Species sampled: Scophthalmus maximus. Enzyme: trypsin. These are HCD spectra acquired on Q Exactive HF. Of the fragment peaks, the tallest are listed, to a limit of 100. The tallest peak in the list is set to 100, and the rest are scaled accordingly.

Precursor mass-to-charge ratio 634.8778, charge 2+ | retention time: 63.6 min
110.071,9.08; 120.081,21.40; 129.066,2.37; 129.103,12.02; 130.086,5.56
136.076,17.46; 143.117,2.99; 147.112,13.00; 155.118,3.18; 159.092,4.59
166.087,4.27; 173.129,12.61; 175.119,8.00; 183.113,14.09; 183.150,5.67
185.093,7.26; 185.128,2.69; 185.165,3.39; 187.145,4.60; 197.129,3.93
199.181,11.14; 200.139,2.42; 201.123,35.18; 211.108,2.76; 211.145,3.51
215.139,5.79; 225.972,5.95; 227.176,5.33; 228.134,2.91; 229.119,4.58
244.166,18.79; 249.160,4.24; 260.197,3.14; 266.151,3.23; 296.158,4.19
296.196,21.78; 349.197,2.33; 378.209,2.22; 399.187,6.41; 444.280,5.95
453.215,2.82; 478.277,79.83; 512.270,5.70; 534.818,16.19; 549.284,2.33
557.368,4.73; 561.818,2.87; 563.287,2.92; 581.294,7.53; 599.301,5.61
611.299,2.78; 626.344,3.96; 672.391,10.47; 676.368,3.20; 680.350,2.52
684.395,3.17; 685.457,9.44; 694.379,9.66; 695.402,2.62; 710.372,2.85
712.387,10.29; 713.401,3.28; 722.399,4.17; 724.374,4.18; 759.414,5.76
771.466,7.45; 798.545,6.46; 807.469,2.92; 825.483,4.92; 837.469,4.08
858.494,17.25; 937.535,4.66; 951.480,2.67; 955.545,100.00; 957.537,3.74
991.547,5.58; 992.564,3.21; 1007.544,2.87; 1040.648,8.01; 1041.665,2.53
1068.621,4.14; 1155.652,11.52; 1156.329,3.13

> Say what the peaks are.
129.103 is y1-H2O, 130.086 is y1-NH3, 147.112 is y1, 173.129 is a2, 183.113 is b2-H2O, 183.150 is int(LP-CO), 185.093 is int(PS), 201.123 is b2, 211.145 is int(LP), 229.119 is int(DI), 244.166 is y2, 296.196 is b3-H2O, 399.187 is int(PSVD), 444.280 is y4, 478.277 is y9^2, 512.270 is int(PSVDI), 534.818 is y10^2, 557.368 is y5, 599.301 is int(PSVDIS), 672.391 is y6, 684.395 is a7, 694.379 is b7-H2O, 712.387 is b7, 771.466 is y7, 807.469 is b8-H2O, 858.494 is y8, 937.535 is y9-H2O, 955.545 is y9, 1068.621 is y10, 1155.652 is y11

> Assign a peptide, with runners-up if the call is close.
ISLPSVDISLPK, probability 0.99

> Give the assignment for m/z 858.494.
Identity of m/z 858.494: y8 - the last 8 residues (SVDISLPK), charge 1+.

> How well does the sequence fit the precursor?
Compared with the calculated m/z (634.8767), the error amounts to +1.8 ppm.